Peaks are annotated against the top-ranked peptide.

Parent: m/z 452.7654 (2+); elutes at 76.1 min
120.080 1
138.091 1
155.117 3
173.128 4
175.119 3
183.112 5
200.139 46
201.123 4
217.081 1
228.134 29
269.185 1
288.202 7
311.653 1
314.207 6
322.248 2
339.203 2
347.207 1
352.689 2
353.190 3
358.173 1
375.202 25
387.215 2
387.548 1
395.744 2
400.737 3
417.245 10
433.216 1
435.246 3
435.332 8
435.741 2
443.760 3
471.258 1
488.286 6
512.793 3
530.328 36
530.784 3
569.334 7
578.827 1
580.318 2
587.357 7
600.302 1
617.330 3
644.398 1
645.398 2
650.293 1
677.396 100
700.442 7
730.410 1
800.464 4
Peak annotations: imm F = 120.080, y1 = 175.119, a2 = 200.139, b2 = 228.134, y2 = 288.202, y5(2+) = 339.203, a3 = 347.207, b3-NH3 = 358.173, b3 = 375.202, y6(2+) = 395.744, y3 = 417.245, precursor-H2O(2+) = 443.760, b4-NH3 = 471.258, b4 = 488.286, y4 = 530.328, b5-NH3 = 600.302, b5 = 617.330, y5 = 677.396, b6 = 730.410
Putative peptide: NLFLEIR 0.50; else NLFIEIR 0.50
Observed mass: 903.516 Da

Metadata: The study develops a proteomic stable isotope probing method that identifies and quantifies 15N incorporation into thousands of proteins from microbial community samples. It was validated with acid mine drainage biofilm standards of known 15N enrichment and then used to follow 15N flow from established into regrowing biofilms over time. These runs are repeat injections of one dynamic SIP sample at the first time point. Experimental condition: organism: acid mine drainage microbial community; material: biofilm; time: time point 0; setting: laboratory bioreactor, 40 °C, aerobic. Enzyme: trypsin. These are CID spectra acquired on LTQ Orbitrap Velos.